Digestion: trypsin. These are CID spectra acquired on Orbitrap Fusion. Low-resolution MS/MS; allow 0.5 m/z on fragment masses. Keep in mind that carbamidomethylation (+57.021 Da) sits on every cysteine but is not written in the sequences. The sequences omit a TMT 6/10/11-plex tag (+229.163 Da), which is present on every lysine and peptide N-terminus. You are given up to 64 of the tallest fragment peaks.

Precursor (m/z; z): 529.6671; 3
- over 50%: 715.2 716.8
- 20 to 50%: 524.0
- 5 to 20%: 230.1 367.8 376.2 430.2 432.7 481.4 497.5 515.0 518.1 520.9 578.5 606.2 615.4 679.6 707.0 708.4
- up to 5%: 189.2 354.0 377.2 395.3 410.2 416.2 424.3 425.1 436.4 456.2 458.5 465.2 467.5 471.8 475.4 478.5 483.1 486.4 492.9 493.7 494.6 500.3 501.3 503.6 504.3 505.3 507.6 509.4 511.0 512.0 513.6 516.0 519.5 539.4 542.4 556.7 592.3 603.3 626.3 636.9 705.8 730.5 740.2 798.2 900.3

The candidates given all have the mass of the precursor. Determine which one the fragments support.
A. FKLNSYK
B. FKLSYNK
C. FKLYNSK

Answer: A, FKLNSYK. Count of matched b and y ions: 9 for A, 7 for B and 6 for C.

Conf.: 0.98
Fragment matches: 376.2 y1, 481.4 b4 2+, 524.0 precursor-H2O 3+, 539.4 y2, 606.2 y6 2+, 626.3 y3